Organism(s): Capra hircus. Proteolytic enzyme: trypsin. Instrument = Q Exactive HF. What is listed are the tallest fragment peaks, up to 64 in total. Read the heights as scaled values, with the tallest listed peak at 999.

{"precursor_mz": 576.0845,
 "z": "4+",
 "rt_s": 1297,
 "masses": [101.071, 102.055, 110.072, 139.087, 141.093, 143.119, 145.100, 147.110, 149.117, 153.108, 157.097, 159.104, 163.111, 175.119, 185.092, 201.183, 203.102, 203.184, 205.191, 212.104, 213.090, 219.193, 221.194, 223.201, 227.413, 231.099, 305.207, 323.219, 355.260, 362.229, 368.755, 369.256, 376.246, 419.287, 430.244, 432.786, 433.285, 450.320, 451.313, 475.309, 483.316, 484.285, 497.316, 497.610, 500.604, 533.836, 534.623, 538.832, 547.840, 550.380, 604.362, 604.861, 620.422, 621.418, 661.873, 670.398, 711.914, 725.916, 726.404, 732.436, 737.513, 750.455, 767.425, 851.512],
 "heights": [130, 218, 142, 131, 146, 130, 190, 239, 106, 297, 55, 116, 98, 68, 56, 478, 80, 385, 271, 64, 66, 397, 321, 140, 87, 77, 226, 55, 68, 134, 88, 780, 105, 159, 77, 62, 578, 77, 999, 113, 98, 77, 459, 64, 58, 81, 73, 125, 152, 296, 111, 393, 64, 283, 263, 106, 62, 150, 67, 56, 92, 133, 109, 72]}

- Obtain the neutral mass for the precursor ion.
  From (m/z − 1.00728) × 4 we get 2300.309 Da.

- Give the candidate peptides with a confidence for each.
  #1 [+304.2054]-K[+304.2054]QQTNNQTEAVK[+304.2054], probability 99%

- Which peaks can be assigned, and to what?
  - 451.313: y1
- 550.380: y2
- 621.418: y3
- 750.455: y4
- 851.512: y5
- 737.513: b1
- 369.256: b1 2+
- 433.285: b2 2+
- 497.316: b3 2+
- 547.840: b4 2+
- 604.861: b5 2+
- 661.873: b6 2+
- 725.916: b7 2+
- 732.436: y4-H2O
- 538.832: b4-H2O 2+
- 767.425: b8-H2O 2+
- 101.071: imm. Q
- 102.055: imm. E

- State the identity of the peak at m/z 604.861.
  The identity of the m/z 604.861 peak is b5 2+: the first 5 residues (KQQTN), charge 2+.